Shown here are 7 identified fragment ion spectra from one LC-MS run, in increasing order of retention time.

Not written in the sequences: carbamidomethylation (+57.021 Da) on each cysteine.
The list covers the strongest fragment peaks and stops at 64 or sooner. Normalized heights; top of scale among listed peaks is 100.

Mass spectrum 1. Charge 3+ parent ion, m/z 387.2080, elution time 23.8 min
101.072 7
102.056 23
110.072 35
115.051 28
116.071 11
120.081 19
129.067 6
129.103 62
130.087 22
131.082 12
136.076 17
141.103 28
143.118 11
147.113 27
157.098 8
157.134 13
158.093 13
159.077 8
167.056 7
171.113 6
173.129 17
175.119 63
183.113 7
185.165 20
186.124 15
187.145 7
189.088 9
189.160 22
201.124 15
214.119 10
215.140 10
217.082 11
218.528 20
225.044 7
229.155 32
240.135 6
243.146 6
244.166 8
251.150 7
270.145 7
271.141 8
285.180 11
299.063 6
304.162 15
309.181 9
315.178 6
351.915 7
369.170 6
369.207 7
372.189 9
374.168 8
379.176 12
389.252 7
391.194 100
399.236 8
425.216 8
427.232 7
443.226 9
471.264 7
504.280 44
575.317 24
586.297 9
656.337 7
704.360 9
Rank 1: GGVK(+114.04)EALSER
How sure: secure
Modifications: a diglycine remnant of ubiquitin on K4
Matched intensity: 38%
Species: Homo sapiens
Peak identities:
101.072 7 n/a
102.056 23 imm E
110.072 35 n/a
115.051 28 b2
116.071 11 n/a
120.081 19 n/a
129.067 6 n/a
129.103 62 n/a
130.087 22 n/a
131.082 12 n/a
136.076 17 n/a
141.103 28 n/a
143.118 11 n/a
147.113 27 n/a
157.098 8 n/a
157.134 13 n/a
158.093 13 y1-NH3
159.077 8 n/a
167.056 7 n/a
171.113 6 n/a
173.129 17 n/a
175.119 63 y1
183.113 7 n/a
185.165 20 n/a
186.124 15 a3
187.145 7 n/a
189.088 9 n/a
189.160 22 n/a
201.124 15 n/a
214.119 10 b3
215.140 10 n/a
217.082 11 n/a
218.528 20 n/a
225.044 7 n/a
229.155 32 n/a
240.135 6 n/a
243.146 6 n/a
244.166 8 n/a
251.150 7 n/a
270.145 7 n/a
271.141 8 n/a
285.180 11 n/a
299.063 6 n/a
304.162 15 y2
309.181 9 n/a
315.178 6 n/a
351.915 7 n/a
369.170 6 n/a
369.207 7 n/a
372.189 9 n/a
374.168 8 y3-NH3
379.176 12 n/a
389.252 7 n/a
391.194 100 y3
399.236 8 internal GVK(+114.04)
425.216 8 internal K(+114.04)EA-H2O
427.232 7 n/a
443.226 9 internal K(+114.04)EA
471.264 7 n/a
504.280 44 y4
575.317 24 y5
586.297 9 n/a
656.337 7 b6
704.360 9 y6

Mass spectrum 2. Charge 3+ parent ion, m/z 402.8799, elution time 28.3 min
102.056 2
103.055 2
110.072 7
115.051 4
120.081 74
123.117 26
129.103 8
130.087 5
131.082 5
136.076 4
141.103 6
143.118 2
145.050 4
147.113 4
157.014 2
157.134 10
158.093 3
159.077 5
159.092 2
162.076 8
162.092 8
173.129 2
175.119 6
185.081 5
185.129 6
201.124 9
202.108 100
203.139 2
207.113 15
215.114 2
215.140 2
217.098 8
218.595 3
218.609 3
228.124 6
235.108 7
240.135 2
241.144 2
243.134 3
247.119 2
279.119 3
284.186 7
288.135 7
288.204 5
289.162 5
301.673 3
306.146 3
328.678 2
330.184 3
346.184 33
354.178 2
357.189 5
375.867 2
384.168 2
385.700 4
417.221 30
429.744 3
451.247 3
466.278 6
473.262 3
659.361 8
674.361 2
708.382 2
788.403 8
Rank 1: FSALEK(+114.04)AGGGR
How sure: secure
Modifications: a diglycine remnant of ubiquitin on K6
Matched intensity: 49%
Species: Homo sapiens
Peak identities:
102.056 2 imm E
103.055 2 n/a
110.072 7 n/a
115.051 4 internal GG
120.081 74 imm F
123.117 26 n/a
129.103 8 n/a
130.087 5 n/a
131.082 5 internal SA-CO
136.076 4 n/a
141.103 6 n/a
143.118 2 n/a
145.050 4 n/a
147.113 4 n/a
157.014 2 n/a
157.134 10 internal AL-CO
158.093 3 y1-NH3
159.077 5 internal SA
159.092 2 n/a
162.076 8 n/a
162.092 8 n/a
173.129 2 n/a
175.119 6 y1
185.081 5 n/a
185.129 6 internal AL
201.124 9 n/a
202.108 100 n/a
203.139 2 n/a
207.113 15 a2
215.114 2 y2-NH3
215.140 2 internal LE-CO
217.098 8 b2-H2O
218.595 3 n/a
218.609 3 n/a
228.124 6 n/a
235.108 7 b2
240.135 2 n/a
241.144 2 n/a
243.134 3 internal LE
247.119 2 n/a
279.119 3 n/a
284.186 7 n/a
288.135 7 b3-H2O
288.204 5 n/a
289.162 5 y3
301.673 3 n/a
306.146 3 b3
328.678 2 n/a
330.184 3 y6++
346.184 33 y4
354.178 2 n/a
357.189 5 n/a
375.867 2 n/a
384.168 2 n/a
385.700 4 y7-H2O++
417.221 30 y5
429.744 3 n/a
451.247 3 y8++
466.278 6 n/a
473.262 3 n/a
659.361 8 y6
674.361 2 n/a
708.382 2 n/a
788.403 8 y7

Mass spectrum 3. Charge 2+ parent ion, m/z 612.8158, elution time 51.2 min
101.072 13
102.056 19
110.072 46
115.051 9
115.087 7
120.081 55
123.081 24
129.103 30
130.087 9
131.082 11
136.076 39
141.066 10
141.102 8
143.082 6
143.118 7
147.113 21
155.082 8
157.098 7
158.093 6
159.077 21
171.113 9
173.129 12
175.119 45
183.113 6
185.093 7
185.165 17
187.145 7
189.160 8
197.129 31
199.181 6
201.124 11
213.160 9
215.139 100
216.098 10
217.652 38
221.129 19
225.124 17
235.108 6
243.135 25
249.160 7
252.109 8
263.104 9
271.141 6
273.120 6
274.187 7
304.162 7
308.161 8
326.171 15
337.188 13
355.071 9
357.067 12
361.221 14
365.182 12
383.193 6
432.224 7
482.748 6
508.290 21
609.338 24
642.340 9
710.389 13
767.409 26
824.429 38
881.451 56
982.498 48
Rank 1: ELTGGGTTFSVR
How sure: secure
Modifications: none
Matched intensity: 55%
Species: Homo sapiens
Peak identities:
101.072 13 n/a
102.056 19 a1
110.072 46 n/a
115.051 9 internal GG
115.087 7 n/a
120.081 55 imm F
123.081 24 n/a
129.103 30 n/a
130.087 9 n/a
131.082 11 internal TG-CO
136.076 39 n/a
141.066 10 internal TG-H2O
141.102 8 n/a
143.082 6 n/a
143.118 7 n/a
147.113 21 n/a
155.082 8 n/a
157.098 7 n/a
158.093 6 y1-NH3
159.077 21 internal TG
171.113 9 n/a
173.129 12 n/a
175.119 45 y1
183.113 6 n/a
185.093 7 n/a
185.165 17 n/a
187.145 7 n/a
189.160 8 n/a
197.129 31 n/a
199.181 6 n/a
201.124 11 n/a
213.160 9 n/a
215.139 100 a2
216.098 10 internal TGG
217.652 38 n/a
221.129 19 n/a
225.124 17 b2-H2O
235.108 6 internal FS
243.135 25 b2
249.160 7 n/a
252.109 8 n/a
263.104 9 n/a
271.141 6 n/a
273.120 6 internal TGGG
274.187 7 y2
304.162 7 n/a
308.161 8 n/a
326.171 15 b3-H2O
337.188 13 n/a
355.071 9 n/a
357.067 12 n/a
361.221 14 y3
365.182 12 n/a
383.193 6 b4-H2O
432.224 7 y9-H2O++
482.748 6 y10-H2O++
508.290 21 y4
609.338 24 y5
642.340 9 n/a
710.389 13 y6
767.409 26 y7
824.429 38 y8
881.451 56 y9
982.498 48 y10

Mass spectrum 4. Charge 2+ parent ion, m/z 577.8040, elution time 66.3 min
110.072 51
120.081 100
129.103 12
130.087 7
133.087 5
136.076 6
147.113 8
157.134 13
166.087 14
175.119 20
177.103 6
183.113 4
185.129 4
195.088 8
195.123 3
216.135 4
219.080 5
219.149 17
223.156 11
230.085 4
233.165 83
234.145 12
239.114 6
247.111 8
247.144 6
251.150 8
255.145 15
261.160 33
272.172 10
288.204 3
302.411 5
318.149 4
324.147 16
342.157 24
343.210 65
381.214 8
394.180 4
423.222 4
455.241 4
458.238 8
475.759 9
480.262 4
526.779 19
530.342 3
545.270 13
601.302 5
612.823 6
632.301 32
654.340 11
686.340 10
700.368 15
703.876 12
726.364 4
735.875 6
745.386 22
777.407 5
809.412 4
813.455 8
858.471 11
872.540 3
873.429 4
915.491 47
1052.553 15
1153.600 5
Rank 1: GFHIVGYFSK
How sure: secure
Modifications: none
Matched intensity: 33%
Species: Homo sapiens
Peak identities:
110.072 51 imm H
120.081 100 imm F
129.103 12 y1-H2O
130.087 7 y1-NH3
133.087 5 n/a
136.076 6 imm Y
147.113 8 y1
157.134 13 n/a
166.087 14 n/a
175.119 20 n/a
177.103 6 a2
183.113 4 n/a
185.129 4 n/a
195.088 8 n/a
195.123 3 n/a
216.135 4 y2-H2O
219.080 5 n/a
219.149 17 n/a
223.156 11 n/a
230.085 4 n/a
233.165 83 n/a
234.145 12 y2
239.114 6 n/a
247.111 8 n/a
247.144 6 n/a
251.150 8 n/a
255.145 15 n/a
261.160 33 n/a
272.172 10 n/a
288.204 3 n/a
302.411 5 n/a
318.149 4 n/a
324.147 16 b3-H2O
342.157 24 b3
343.210 65 n/a
381.214 8 y3
394.180 4 n/a
423.222 4 n/a
455.241 4 b4
458.238 8 n/a
475.759 9 y8++
480.262 4 n/a
526.779 19 n/a
530.342 3 n/a
545.270 13 n/a
601.302 5 y5
612.823 6 n/a
632.301 32 n/a
654.340 11 n/a
686.340 10 n/a
700.368 15 y6
703.876 12 n/a
726.364 4 n/a
735.875 6 n/a
745.386 22 n/a
777.407 5 n/a
809.412 4 n/a
813.455 8 y7
858.471 11 n/a
872.540 3 n/a
873.429 4 n/a
915.491 47 n/a
1052.553 15 n/a
1153.600 5 n/a
Probably co-isolated: IFVM(+15.99)ATHGLLSSDAPR/3 at m/z 577.64, with y1 175.119, b2 261.160, y2 272.172, y3 343.210, y4 458.238, y5 545.270, y6 632.301, y7 745.386, y8 858.471, b8 873.429, y9 915.491, y10 1052.553, y11 1153.600

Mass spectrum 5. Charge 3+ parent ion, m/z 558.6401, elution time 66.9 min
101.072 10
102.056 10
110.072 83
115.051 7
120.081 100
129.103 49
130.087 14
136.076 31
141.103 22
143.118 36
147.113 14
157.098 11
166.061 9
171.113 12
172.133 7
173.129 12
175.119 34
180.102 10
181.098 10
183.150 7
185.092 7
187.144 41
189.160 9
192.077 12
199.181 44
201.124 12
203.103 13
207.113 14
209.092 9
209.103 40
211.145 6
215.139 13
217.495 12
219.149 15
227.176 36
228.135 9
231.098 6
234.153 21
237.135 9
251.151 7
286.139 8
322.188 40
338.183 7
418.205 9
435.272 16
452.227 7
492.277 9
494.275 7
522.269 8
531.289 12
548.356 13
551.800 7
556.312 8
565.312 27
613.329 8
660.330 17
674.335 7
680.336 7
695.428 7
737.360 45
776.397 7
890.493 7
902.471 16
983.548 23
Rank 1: AHLILFK(+114.04)GDLNYR
How sure: probable
Modifications: a diglycine remnant of ubiquitin on K7
Matched intensity: 41%
Species: Homo sapiens
Peak identities:
101.072 10 n/a
102.056 10 n/a
110.072 83 imm H
115.051 7 n/a
120.081 100 imm F
129.103 49 n/a
130.087 14 n/a
136.076 31 imm Y
141.103 22 n/a
143.118 36 n/a
147.113 14 n/a
157.098 11 n/a
166.061 9 n/a
171.113 12 n/a
172.133 7 n/a
173.129 12 n/a
175.119 34 y1
180.102 10 n/a
181.098 10 n/a
183.150 7 n/a
185.092 7 n/a
187.144 41 n/a
189.160 9 n/a
192.077 12 n/a
199.181 44 n/a
201.124 12 n/a
203.103 13 n/a
207.113 14 n/a
209.092 9 n/a
209.103 40 b2
211.145 6 n/a
215.139 13 n/a
217.495 12 n/a
219.149 15 n/a
227.176 36 n/a
228.135 9 n/a
231.098 6 n/a
234.153 21 n/a
237.135 9 n/a
251.151 7 n/a
286.139 8 internal GDL
322.188 40 b3
338.183 7 y2
418.205 9 n/a
435.272 16 b4
452.227 7 y3
492.277 9 n/a
494.275 7 n/a
522.269 8 n/a
531.289 12 n/a
548.356 13 b5
551.800 7 n/a
556.312 8 n/a
565.312 27 y4
613.329 8 n/a
660.330 17 n/a
674.335 7 n/a
680.336 7 y5
695.428 7 b6
737.360 45 y6
776.397 7 n/a
890.493 7 n/a
902.471 16 n/a
983.548 23 n/a

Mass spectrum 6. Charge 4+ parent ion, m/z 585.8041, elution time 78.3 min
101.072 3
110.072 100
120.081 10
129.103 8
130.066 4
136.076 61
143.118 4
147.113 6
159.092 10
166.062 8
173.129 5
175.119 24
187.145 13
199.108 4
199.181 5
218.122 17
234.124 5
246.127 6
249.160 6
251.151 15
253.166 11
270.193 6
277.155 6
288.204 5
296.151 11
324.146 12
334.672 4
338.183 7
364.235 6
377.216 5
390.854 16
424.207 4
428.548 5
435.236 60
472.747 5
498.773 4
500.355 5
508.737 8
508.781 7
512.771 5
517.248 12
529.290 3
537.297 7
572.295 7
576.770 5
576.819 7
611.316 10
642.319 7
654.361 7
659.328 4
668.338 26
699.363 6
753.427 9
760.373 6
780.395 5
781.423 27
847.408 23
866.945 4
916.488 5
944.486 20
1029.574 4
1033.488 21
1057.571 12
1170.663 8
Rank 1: LRPEDGLYLIHWSTSHPYR
How sure: secure
Modifications: none
Matched intensity: 82%
Species: Homo sapiens
Peak identities:
101.072 3 n/a
110.072 100 imm H
120.081 10 n/a
129.103 8 n/a
130.066 4 n/a
136.076 61 imm Y
143.118 4 n/a
147.113 6 n/a
159.092 10 imm W
166.062 8 n/a
173.129 5 n/a
175.119 24 y1
187.145 13 n/a
199.108 4 n/a
199.181 5 n/a
218.122 17 y3++
234.124 5 n/a
246.127 6 n/a
249.160 6 internal LY-CO
251.151 15 internal IH
253.166 11 b2-NH3
270.193 6 b2
277.155 6 internal LY
288.204 5 n/a
296.151 11 internal HW-CO
324.146 12 internal HW
334.672 4 b6++
338.183 7 y2
364.235 6 internal LIH
377.216 5 n/a
390.854 16 y9+++
424.207 4 y7++
428.548 5 y10+++
435.236 60 y3
472.747 5 b8++
498.773 4 n/a
500.355 5 n/a
508.737 8 y8-NH3++
508.781 7 n/a
512.771 5 n/a
517.248 12 y8++
529.290 3 b9++
537.297 7 n/a
572.295 7 y4
576.770 5 y9-H2O++
576.819 7 n/a
611.316 10 b5
642.319 7 y10++
654.361 7 b11++
659.328 4 y5
668.338 26 b6
699.363 6 n/a
753.427 9 a7
760.373 6 y6
780.395 5 y12++
781.423 27 b7
847.408 23 y7
866.945 4 n/a
916.488 5 a8
944.486 20 b8
1029.574 4 a9
1033.488 21 y8
1057.571 12 b9
1170.663 8 b10

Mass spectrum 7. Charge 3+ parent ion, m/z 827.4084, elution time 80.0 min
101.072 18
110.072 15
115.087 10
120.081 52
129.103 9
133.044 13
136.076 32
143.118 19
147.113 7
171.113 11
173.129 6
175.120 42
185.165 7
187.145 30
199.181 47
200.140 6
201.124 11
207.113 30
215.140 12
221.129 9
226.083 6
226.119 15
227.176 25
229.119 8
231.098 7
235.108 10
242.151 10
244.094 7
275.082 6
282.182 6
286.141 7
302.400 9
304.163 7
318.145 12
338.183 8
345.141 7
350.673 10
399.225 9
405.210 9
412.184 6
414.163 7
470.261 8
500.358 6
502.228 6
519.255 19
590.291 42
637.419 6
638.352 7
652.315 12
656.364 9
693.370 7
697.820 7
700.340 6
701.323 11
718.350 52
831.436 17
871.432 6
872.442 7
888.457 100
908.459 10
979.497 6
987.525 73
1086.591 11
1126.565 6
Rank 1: LLGDASVSFTENCVVGIQANTER
How sure: secure
Modifications: only the fixed ones
Matched intensity: 71%
Species: Homo sapiens
Peak identities:
101.072 18 imm Q
110.072 15 n/a
115.087 10 n/a
120.081 52 imm F
129.103 9 n/a
133.044 13 imm C(cam)
136.076 32 n/a
143.118 19 internal LG-CO
147.113 7 n/a
171.113 11 internal LG
173.129 6 n/a
175.120 42 y1
185.165 7 n/a
187.145 30 n/a
199.181 47 a2
200.140 6 n/a
201.124 11 n/a
207.113 30 internal SF-CO
215.140 12 n/a
221.129 9 n/a
226.083 6 internal EN-H2O
226.119 15 n/a
227.176 25 b2
229.119 8 n/a
231.098 7 internal TE
235.108 10 internal SF
242.151 10 internal IQ
244.094 7 internal EN
275.082 6 internal NC
282.182 6 n/a
286.141 7 internal LGD
302.400 9 n/a
304.163 7 y2
318.145 12 n/a
338.183 8 n/a
345.141 7 internal TEN
350.673 10 y6-H2O++
399.225 9 b4
405.210 9 y3
412.184 6 n/a
414.163 7 n/a
470.261 8 b5
500.358 6 n/a
502.228 6 y4-NH3
519.255 19 y4
590.291 42 y5
637.419 6 n/a
638.352 7 b7-H2O
652.315 12 n/a
656.364 9 b7
693.370 7 n/a
697.820 7 n/a
700.340 6 y6-H2O
701.323 11 y6-NH3
718.350 52 y6
831.436 17 y7
871.432 6 y8-NH3
872.442 7 n/a
888.457 100 y8
908.459 10 n/a
979.497 6 n/a
987.525 73 y9
1086.591 11 y10
1126.565 6 n/a

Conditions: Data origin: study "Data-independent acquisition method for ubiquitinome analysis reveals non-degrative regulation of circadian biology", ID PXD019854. The sample analysed here came from Homo sapiens. Lysis in SDC buffer, reduction/alkylation, trypsin/LysC digestion; basic reversed-phase fractionation into 96 fractions concatenated into pools; K-ε-GG antibody diGly enrichment; nanoLC (50 cm C18) on Q Exactive HF-X, DDA Top12 HCD for library. Sample details: strain: U2OS; material: cells; treatment: MG132 (proteasome inhibitor); dose: 10 µM; time: 4 h; medium: DMEM with 10% fetal bovine serum; extract: diGly (K-ε-GG) antibody enrichment; fraction: pool P2. Digested with trypsin. Which fragmentation method? HCD.